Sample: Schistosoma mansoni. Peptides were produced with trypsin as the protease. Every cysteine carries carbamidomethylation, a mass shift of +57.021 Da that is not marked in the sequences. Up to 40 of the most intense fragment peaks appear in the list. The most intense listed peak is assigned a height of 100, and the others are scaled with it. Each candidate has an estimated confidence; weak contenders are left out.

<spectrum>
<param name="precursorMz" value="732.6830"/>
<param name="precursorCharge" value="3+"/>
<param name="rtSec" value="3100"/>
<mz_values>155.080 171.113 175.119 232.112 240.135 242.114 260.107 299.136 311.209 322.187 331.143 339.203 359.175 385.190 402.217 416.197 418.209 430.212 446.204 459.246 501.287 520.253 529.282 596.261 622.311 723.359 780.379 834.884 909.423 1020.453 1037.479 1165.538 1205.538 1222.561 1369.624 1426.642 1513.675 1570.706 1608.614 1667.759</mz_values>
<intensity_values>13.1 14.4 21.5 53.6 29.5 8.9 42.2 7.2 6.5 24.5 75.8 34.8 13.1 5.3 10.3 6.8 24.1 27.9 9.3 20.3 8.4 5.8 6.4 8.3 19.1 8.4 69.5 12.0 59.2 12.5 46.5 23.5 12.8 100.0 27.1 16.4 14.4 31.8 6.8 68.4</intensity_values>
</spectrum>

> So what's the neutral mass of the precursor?
From (m/z − 1.00728) × 3 we get 2195.027 Da.

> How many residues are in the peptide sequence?
Its length is 20 residues.

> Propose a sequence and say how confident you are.
GICVVPGSGFGQQEGTYHFR - very strong

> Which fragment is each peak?
175.119	y1
322.187	y2
459.246	y3
622.311	y4
723.359	y5
780.379	y6
909.423	y7
1037.479	y8
1165.538	y9
1222.561	y10
1369.624	y11
1426.642	y12
1513.675	y13
1570.706	y14
1667.759	y15
171.113	b2
331.143	b3
430.212	b4
529.282	b5
1020.453	y8-NH3
1205.538	y10-NH3
402.217	a4
501.287	a5
232.112	int. CV-CO
242.114	int. PGS
260.107	int. CV
299.136	int. PGSG
359.175	int. CVV
446.204	int. PGSGF

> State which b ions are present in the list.
b2, b3, b4 and b5.

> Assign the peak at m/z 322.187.
That's y2 at m/z 322.187, in other words the last 2 residues (FR), charge 1+.

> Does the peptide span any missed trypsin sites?
No, none.